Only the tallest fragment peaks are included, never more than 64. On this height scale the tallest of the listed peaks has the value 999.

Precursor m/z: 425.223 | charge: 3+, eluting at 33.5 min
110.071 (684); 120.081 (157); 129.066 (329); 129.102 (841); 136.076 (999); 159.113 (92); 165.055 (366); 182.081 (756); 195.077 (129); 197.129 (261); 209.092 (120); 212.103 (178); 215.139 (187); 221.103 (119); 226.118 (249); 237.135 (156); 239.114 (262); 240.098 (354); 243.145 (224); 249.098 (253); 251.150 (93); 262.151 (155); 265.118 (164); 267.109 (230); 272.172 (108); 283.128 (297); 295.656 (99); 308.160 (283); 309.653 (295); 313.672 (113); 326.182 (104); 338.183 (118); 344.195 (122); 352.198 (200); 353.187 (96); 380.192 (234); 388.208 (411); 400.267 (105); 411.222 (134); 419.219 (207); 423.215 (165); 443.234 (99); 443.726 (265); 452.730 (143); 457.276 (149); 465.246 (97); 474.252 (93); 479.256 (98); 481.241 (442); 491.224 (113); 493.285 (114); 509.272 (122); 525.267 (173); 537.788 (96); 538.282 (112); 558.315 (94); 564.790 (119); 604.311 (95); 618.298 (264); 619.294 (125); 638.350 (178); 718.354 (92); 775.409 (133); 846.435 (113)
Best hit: QQIEHLNKTY
Posterior probability: 99%
Runners-up: -
PTMs: none
Elemental formula: C56H88N16O18
Cleavages seen: 8 of 9
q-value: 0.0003
Interpreted peaks: Imm-H = 110.07 | Imm-Y = 136.08 | y1 = 182.08 | b2-18 = 239.11 | b2-17 = 240.10 | internal NK = 243.15 | internal EH-18 = 249.10 | internal HL = 251.15 | y2-18 = 265.12 | internal EH = 267.11 | y2 = 283.13 | b5-18^2 = 309.65 | internal NKT-18 = 326.18 | internal NKT = 344.20 | b3-18 = 352.20 | internal IEH = 380.19 | y6^2 = 388.21 | y3 = 411.22 | parent-18^3 = 419.22 | b7-18^2 = 423.22 | y7-18^2 = 443.73 | y7^2 = 452.73 | internal LNKT = 457.28 | b4-18 = 481.24 | internal HLNK = 493.29 | y8^2 = 509.27 | y4 = 525.27 | b9-18^2 = 537.79 | b9-17^2 = 538.28 | y9-17^2 = 564.79 | b5-18 = 618.30 | y5 = 638.35 | y6 = 775.41

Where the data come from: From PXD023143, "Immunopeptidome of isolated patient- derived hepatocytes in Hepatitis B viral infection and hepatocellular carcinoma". Organism(s): Homo sapiens. The sample: extract: HLA-I bound peptides (immunoprecipitation). Protease: none. Peptides were fragmented with HCD and the spectra were recorded on Orbitrap Fusion Lumos.